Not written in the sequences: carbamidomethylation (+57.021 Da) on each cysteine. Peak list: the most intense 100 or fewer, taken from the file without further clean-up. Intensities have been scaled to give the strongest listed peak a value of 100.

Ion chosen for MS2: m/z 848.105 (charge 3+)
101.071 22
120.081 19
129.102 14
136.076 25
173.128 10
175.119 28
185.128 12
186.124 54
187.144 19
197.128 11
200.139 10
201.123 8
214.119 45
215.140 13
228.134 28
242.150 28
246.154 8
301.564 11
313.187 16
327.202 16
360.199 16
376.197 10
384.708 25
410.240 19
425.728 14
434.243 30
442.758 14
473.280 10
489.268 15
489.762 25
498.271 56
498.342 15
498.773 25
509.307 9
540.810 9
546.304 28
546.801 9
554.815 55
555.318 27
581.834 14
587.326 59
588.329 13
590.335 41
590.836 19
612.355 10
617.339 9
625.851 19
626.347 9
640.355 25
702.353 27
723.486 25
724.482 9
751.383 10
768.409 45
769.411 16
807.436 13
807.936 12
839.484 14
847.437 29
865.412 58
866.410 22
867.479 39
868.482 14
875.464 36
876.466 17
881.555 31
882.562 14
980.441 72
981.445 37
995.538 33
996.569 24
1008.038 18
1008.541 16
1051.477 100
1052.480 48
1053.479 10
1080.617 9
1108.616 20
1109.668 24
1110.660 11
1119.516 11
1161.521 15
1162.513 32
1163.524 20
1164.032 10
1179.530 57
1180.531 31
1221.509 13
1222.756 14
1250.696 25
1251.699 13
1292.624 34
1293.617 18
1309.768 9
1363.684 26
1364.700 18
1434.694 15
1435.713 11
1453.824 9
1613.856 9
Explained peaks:
101.071,a1
136.076,immonium Y
175.119,y1
185.128,LA internal
200.139,NL-28 internal
228.134,NL internal
242.150,LQ internal
246.154,y2
313.187,QLA internal
360.199,y3
376.197,b6-17^2
384.708,b6^2
425.728,b7-17^2
434.243,b7^2
473.280,y4
489.268,b8-18^2
489.762,b8-17^2
498.271,b8^2
498.773,b8^2 M+1
546.304,b9-17^2
546.801,b9-17^2 M+1
554.815,b9^2
555.318,b9^2 M+1
587.326,y5
588.329,y5 M+1
590.335,b10^2
590.836,b10^2 M+1
612.355,a5
617.339,b11-17^2
625.851,b11^2
626.347,b11^2 M+1
640.355,b5
702.353,y6
751.383,b6-17
768.409,b6
769.411,b6 M+1
839.484,a7
865.412,y7
866.410,y7 M+1
867.479,b7
868.482,b7 M+1
980.441,y8
981.445,y8 M+1
995.538,b8
1051.477,y9
1052.480,y9 M+1
1053.479,y9 M+2
1108.616,b9
1161.521,y10-18
1162.513,y10-17
1163.524,y10-17 M+1
1179.530,y10
1180.531,y10 M+1
1250.696,b11
1251.699,b11 M+1
1292.624,y11
1293.617,y11 M+1
1434.694,y13
Leading candidate: QRQNLQVQLAALQADYDNLNAR
Match probability: 99%
Modifications: none; Molecular formula: C107H176N36O36; Monoisotopic mass: 2541.3048 Da; Cleavages seen: 17 of 21; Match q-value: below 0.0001; Order taken from the database: Q1-L5

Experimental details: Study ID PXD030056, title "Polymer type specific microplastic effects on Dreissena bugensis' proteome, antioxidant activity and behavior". Biological source: Dreissena rostriformis bugensis. Sample conditions: material: digestive gland. The digest was prepared with trypsin. Spectra from Q Exactive HF-X.